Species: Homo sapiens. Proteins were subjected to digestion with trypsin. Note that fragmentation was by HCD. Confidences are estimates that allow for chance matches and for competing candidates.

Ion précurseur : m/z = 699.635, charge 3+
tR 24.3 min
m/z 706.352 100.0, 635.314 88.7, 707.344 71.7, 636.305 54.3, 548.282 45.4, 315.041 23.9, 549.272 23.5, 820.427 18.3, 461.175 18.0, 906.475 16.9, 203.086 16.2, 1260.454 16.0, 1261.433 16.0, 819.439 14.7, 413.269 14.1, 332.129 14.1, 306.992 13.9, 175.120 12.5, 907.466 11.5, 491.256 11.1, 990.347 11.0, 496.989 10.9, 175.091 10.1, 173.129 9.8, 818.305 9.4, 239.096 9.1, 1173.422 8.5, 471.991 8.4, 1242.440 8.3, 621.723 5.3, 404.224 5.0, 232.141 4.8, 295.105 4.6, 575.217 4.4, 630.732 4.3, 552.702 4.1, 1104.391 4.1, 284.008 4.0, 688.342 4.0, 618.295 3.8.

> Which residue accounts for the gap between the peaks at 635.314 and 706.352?
Here the gap is 71.038, a match for alanine (A) with its residue mass of 71.037.

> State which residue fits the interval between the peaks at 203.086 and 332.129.
Spacing 129.043 -> glutamate (E), residue mass 129.043.

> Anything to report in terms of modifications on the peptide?
Affirmative: deamidation on Q9.

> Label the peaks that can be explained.
175.120 = y1; 404.224 = y3; 491.256 = y4; 548.282 = y5; 635.314 = y6; 706.352 = y7; 819.439 = y8; 906.475 = y9; 203.086 = b2; 332.129 = b3; 461.175 = b4; 575.217 = b6; 818.305 = b9; 990.347 = b11; 1104.391 = b13; 618.295 = y6-NH3; 688.342 = y7-H2O; 1173.422 = b14-H2O; 1260.454 = b15-H2O; 1261.433 = b15-NH3; 175.091 = a2

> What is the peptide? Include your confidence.
MAEEGGGGQ(+0.98)GDGGSSLASGSTQR
Match confidence: near certain
Other possibilities: n/a

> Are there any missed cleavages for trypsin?
It has none.

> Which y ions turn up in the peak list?
y1, y3, y4, y5, y6, y7, y8 and y9.

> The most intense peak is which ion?
The ion at m/z 706.352 is y7, corresponding to the last 7 residues (ASGSTQR), charge 1+.

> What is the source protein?
F-box only protein 28 (FBXO28, Q9NVF7), residues 9 to 31.